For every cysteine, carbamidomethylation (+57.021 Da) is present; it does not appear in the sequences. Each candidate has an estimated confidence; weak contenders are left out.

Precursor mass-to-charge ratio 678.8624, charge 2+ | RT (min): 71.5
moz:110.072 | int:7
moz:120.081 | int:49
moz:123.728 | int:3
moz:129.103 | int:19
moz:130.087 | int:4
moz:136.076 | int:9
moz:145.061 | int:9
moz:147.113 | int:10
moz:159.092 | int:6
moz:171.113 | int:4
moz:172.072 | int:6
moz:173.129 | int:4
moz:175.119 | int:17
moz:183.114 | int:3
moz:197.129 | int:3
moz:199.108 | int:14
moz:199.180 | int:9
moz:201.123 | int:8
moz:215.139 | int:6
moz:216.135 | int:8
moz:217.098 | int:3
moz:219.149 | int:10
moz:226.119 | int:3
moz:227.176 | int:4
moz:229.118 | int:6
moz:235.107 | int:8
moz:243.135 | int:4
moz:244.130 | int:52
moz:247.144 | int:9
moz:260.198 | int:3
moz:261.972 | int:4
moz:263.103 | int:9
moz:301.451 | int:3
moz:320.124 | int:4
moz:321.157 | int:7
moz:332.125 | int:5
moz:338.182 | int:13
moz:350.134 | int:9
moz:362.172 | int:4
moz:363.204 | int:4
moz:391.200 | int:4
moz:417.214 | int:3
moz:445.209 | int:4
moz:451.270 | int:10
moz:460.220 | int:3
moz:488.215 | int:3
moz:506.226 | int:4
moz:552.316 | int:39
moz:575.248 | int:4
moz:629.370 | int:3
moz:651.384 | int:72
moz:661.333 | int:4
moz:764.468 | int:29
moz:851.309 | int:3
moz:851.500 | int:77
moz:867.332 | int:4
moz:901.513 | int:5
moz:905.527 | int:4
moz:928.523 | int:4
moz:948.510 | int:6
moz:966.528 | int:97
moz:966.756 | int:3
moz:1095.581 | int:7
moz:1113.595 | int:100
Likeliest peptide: SGVFDSIVTIYR
Posterior probability: 99%
Elemental formula: C62H97N15O19
Mass error: +1.3 ppm
Matched intensity: 82%
Backbone bonds with an ion: 10 of 11
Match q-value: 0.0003
Protein match: Mitochondrial carrier homolog 2 (mtch2, Q9PUL9)
Location: 157-168
Species: Danio rerio
Measured neutral mass: 1355.710 Da
Termini: one end was not made by the enzyme
Order not fixed by the main ion series: S1-G2
Peak identities: 120.081 imm(F), 136.076 imm(Y), 145.061 b2, 173.129 int. SI-CO, 175.119 y1, 183.114 int. SI-H2O, 197.129 int. TI-H2O, 201.123 int. SI, 215.139 int. TI, 216.135 a3, 219.149 int. VF-CO, 226.119 b3-H2O, 235.107 int. FD-CO, 244.130 b3, 247.144 int. VF, 263.103 int. FD, 321.157 y2-NH3, 332.125 int. FDS-H2O, 338.182 y2, 350.134 int. FDS, 362.172 int. VFD, 363.204 a4, 391.200 b4, 451.270 y3, 488.215 b5-H2O, 506.226 b5, 552.316 y4, 575.248 b6-H2O, 651.384 y5, 764.468 y6, 851.500 y7, 948.510 y8-H2O, 966.528 y8, 1095.581 y9-H2O, 1113.595 y9

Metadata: Taxonomy: Danio rerio. Recorded for this sample: material: gastrointestinal tract. Proteins were cut into peptides with trypsin. Which instrument and fragmentation? Q Exactive HF and HCD.